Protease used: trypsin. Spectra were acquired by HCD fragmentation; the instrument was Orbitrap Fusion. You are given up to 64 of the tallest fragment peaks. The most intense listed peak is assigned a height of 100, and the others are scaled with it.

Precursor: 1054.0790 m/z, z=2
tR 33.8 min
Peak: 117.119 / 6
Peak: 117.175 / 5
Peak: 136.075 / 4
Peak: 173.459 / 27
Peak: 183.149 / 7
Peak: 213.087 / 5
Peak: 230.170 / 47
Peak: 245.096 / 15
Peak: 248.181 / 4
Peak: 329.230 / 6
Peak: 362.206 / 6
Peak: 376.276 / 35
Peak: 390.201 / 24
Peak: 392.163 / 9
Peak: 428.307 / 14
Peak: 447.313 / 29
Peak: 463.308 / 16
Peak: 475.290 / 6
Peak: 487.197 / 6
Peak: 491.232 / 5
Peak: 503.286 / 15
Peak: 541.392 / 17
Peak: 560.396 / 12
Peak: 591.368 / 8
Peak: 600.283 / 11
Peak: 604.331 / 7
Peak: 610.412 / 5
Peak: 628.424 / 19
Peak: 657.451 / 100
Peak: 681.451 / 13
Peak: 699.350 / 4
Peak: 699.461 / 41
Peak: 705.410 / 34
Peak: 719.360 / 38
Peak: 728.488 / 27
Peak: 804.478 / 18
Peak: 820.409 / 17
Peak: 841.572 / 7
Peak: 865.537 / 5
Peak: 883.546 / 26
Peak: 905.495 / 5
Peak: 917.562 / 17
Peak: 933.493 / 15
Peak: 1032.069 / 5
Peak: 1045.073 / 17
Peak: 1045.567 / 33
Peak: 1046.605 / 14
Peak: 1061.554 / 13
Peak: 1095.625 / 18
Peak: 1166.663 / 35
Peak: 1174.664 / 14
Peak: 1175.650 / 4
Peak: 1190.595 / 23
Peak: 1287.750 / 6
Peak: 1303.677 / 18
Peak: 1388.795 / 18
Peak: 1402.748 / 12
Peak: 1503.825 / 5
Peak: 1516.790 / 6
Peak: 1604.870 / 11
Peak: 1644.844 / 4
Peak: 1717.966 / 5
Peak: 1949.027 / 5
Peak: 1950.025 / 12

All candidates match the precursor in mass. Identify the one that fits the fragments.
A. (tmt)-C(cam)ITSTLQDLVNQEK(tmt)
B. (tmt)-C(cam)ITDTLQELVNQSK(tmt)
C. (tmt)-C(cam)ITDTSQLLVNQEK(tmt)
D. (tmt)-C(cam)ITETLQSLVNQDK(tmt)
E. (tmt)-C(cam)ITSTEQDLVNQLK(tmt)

Best fit: B
The number of matched b and y ions is 8 for A, 25 for B, 11 for C, 7 for D and 7 for E.

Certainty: confident
Peak annotations:
mz,ion
230.170,intact tag
719.360,b(4)
376.276,y(1)
705.410,y(4)
1045.567,precursor-NH3^2
390.201,b(1)
1190.595,b(8)
804.478,y(5)
1303.677,b(9)
1388.795,y(10)
820.409,b(5)
1045.073,precursor-H2O^2
917.562,y(6)
463.308,y(2)
933.493,b(6)
503.286,b(2)
1046.605,y(7)
1174.664,y(8)
1061.554,b(7)
1402.748,b(10)
1604.870,y(12)
591.368,y(3)
604.331,b(3)
362.206,a(1)
1287.750,y(9)
475.290,a(2)
1516.790,b(11)
1717.966,y(13)
1503.825,y(11)
905.495,a(6)
1644.844,b(12)